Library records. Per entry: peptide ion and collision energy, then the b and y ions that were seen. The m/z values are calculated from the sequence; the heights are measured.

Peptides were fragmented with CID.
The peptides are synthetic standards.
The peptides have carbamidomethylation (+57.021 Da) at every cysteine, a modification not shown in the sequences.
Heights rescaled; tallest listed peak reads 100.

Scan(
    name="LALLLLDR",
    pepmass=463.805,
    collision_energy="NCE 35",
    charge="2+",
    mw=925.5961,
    msms=[(175.119,4,"y1"),(185.128,36,"b2"),(290.146,21,"y2"),(298.213,55,"b3"),(371.745,33,"y6(2+)"),(403.230,74,"y3"),(407.263,17,"y7(2+)"),(411.297,51,"b4"),(516.314,100,"y4"),(524.381,45,"b5"),(629.398,64,"y5"),(637.465,15,"b6"),(742.482,74,"y6"),(752.492,3,"b7"),(813.519,8,"y7")]
)

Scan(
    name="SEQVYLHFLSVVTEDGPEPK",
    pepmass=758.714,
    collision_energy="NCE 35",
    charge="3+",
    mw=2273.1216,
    msms=[(244.166,18,"y2"),(345.140,3,"b3"),(373.208,1,"y3"),(436.703,3,"y8(2+)"),(444.209,3,"b4"),(470.261,18,"y4"),(486.238,9,"y9(2+)"),(502.745,1,"b8(2+)"),(527.282,36,"y5"),(535.772,6,"y10(2+)"),(559.287,14,"b9(2+)"),(579.288,5,"y11(2+)"),(602.803,8,"b10(2+)"),(607.272,2,"b5"),(642.309,36,"y6"),(652.338,42,"b11(2+)"),(701.872,94,"b12(2+)"),(709.364,7,"y13(2+)"),(720.356,6,"b6"),(752.396,2,"b13(2+)"),(771.352,49,"y7"),(777.894,2,"y14(2+)"),(816.917,12,"b14(2+)"),(834.436,3,"y15(2+)"),(857.415,3,"b7"),(872.400,97,"y8"),(874.430,41,"b15(2+)"),(902.941,24,"b16(2+)"),(915.967,7,"y16(2+)"),(951.468,3,"b17(2+)"),(965.501,5,"y17(2+)"),(971.468,56,"y9"),(1004.484,3,"b8"),(1015.989,100,"b18(2+)"),(1029.531,10,"y18(2+)"),(1064.515,4,"b19(2+)"),(1070.536,6,"y10"),(1094.052,2,"y19(2+)"),(1117.568,16,"b9"),(1157.568,12,"y11"),(1204.600,8,"b10"),(1303.668,21,"b11"),(1402.737,7,"b12")]
)

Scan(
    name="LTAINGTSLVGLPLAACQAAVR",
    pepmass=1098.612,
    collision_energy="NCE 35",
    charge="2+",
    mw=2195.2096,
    msms=[(544.320,1,"y5"),(570.325,3,"b6"),(671.372,1,"b7"),(704.351,7,"y6"),(719.914,1,"y14(2+)"),(758.404,2,"b8"),(775.388,9,"y7"),(842.464,1,"y17(2+)"),(846.425,8,"y8"),(871.488,4,"b9"),(899.486,4,"y18(2+)"),(956.028,2,"y19(2+)"),(959.509,3,"y9"),(970.557,9,"b10"),(991.546,4,"y20(2+)"),(1027.578,5,"b11"),(1042.070,2,"y21(2+)"),(1056.562,100,"y10"),(1140.662,10,"b12"),(1169.646,10,"y11"),(1226.667,63,"y12"),(1325.736,18,"y13"),(1350.799,1,"b14"),(1421.836,2,"b15"),(1438.820,4,"y14"),(1492.873,3,"b16"),(1525.852,6,"y15"),(1626.900,1,"y16"),(1683.921,3,"y17")]
)

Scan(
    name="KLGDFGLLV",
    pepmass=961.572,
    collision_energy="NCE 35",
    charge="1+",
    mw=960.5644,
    msms=[(299.208,1,"b3"),(414.235,14,"b4"),(548.344,2,"y5"),(561.303,7,"b5"),(618.325,7,"b6"),(720.393,1,"y7"),(731.409,51,"b7"),(833.477,4,"y8"),(844.493,100,"b8")]
)

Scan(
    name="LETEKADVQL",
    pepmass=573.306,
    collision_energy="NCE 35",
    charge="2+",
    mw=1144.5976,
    msms=[(243.134,27,"b2"),(260.160,8,"y2"),(344.182,3,"b3"),(359.229,10,"y3"),(394.195,3,"b7(2+)"),(443.729,4,"b8(2+)"),(452.243,10,"y8(2+)"),(473.224,21,"b4"),(474.256,7,"y4"),(507.759,100,"b9(2+)"),(516.764,10,"y9(2+)"),(545.293,9,"y5"),(601.319,6,"b5"),(672.356,2,"b6"),(673.388,4,"y6"),(787.383,17,"b7"),(802.430,5,"y7"),(886.452,26,"b8"),(903.478,39,"y8"),(1014.510,7,"b9"),(1032.521,2,"y9")]
)

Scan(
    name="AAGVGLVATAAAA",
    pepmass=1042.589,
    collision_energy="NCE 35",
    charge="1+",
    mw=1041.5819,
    msms=[(469.277,3,"b6"),(568.345,5,"b7"),(639.382,8,"b8"),(740.430,9,"b9"),(811.467,35,"b10"),(882.504,58,"b11"),(900.515,3,"y11"),(953.541,100,"b12")]
)

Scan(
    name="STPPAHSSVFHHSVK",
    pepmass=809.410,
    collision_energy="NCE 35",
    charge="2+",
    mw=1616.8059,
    msms=[(333.213,1,"y3"),(470.272,2,"y4"),(591.289,2,"b6"),(607.331,2,"y5"),(643.307,1,"b12(2+)"),(666.844,2,"y12(2+)"),(678.321,2,"b7"),(686.823,1,"b13(2+)"),(715.370,100,"y13(2+)"),(736.357,6,"b14(2+)"),(754.399,3,"y6"),(765.353,2,"b8"),(765.894,2,"y14(2+)"),(864.421,1,"b9"),(940.500,3,"y8"),(1011.489,2,"b10"),(1027.532,8,"y9"),(1148.548,3,"b11"),(1164.591,4,"y10"),(1235.628,1,"y11"),(1285.607,2,"b12"),(1332.681,5,"y12")]
)

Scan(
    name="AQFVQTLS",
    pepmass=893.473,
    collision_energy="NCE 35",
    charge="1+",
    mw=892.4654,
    msms=[(347.171,1,"b3"),(446.240,3,"b4"),(448.240,5,"y4"),(547.309,5,"y5"),(574.298,9,"b5"),(675.346,15,"b6"),(694.377,3,"y6"),(788.430,100,"b7"),(822.436,5,"y7")]
)

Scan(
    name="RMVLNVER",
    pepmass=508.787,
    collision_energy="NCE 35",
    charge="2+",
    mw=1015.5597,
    msms=[(175.119,20,"y1"),(250.654,1,"b4(2+)"),(288.149,3,"b2"),(304.162,2,"y2"),(357.210,2,"b6(2+)"),(387.217,4,"b3"),(403.230,2,"y3"),(500.301,100,"b4"),(517.273,4,"y4"),(614.344,13,"b5"),(630.357,6,"y5"),(713.413,17,"b6"),(729.425,12,"y6"),(842.455,50,"b7"),(860.466,24,"y7")]
)

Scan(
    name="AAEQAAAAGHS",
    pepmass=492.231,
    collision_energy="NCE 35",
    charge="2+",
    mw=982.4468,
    msms=[(143.081,4,"b2"),(243.109,7,"y2"),(272.124,15,"b3"),(300.130,45,"y3"),(356.672,4,"y8(2+)"),(371.167,76,"y4"),(400.183,22,"b4"),(421.194,53,"y9(2+)"),(439.709,69,"b10(2+)"),(442.204,76,"y5"),(456.712,8,"y10(2+)"),(471.220,56,"b5"),(513.242,100,"y6"),(542.257,39,"b6"),(584.279,70,"y7"),(613.294,43,"b7"),(684.331,39,"b8"),(712.337,38,"y8"),(741.353,8,"b9"),(841.380,15,"y9"),(878.411,2,"b10")]
)

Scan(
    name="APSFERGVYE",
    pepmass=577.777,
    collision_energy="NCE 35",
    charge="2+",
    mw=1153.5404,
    msms=[(169.097,2,"b2"),(256.129,4,"b3"),(311.124,63,"y2"),(312.161,6,"y5(2+)"),(373.185,3,"b7(2+)"),(403.198,4,"b4"),(410.192,2,"y3"),(422.719,6,"b8(2+)"),(467.214,3,"y4"),(493.733,7,"y8(2+)"),(504.251,49,"b9(2+)"),(532.240,5,"b5"),(542.259,100,"y9(2+)"),(623.315,9,"y5"),(688.341,6,"b6"),(745.363,2,"b7"),(752.357,17,"y6"),(844.431,82,"b8"),(899.426,10,"y7"),(986.458,31,"y8"),(1007.495,23,"b9")]
)

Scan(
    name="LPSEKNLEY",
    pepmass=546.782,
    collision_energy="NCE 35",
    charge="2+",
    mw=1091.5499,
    msms=[(182.081,24,"y1"),(211.144,8,"b2"),(298.176,2,"b3"),(311.124,3,"y2"),(391.724,2,"b7(2+)"),(424.208,4,"y3"),(427.219,3,"b4"),(441.714,3,"y7(2+)"),(456.245,56,"b8(2+)"),(490.240,100,"y8(2+)"),(538.251,30,"y4"),(555.314,2,"b5"),(666.346,5,"y5"),(669.357,5,"b6"),(782.441,14,"b7"),(795.388,5,"y6"),(882.420,25,"y7"),(911.483,37,"b8"),(979.473,8,"y8")]
)

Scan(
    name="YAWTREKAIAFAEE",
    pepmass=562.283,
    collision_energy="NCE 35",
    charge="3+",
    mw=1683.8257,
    msms=[(235.108,2,"b2"),(277.103,4,"y2"),(348.140,2,"y3"),(495.209,4,"y4"),(503.759,6,"b8(2+)"),(595.819,7,"b10(2+)"),(669.354,22,"b11(2+)"),(704.872,57,"b12(2+)"),(725.870,8,"y12(2+)"),(761.388,2,"y13(2+)"),(769.394,100,"b13(2+)"),(807.378,1,"b6")]
)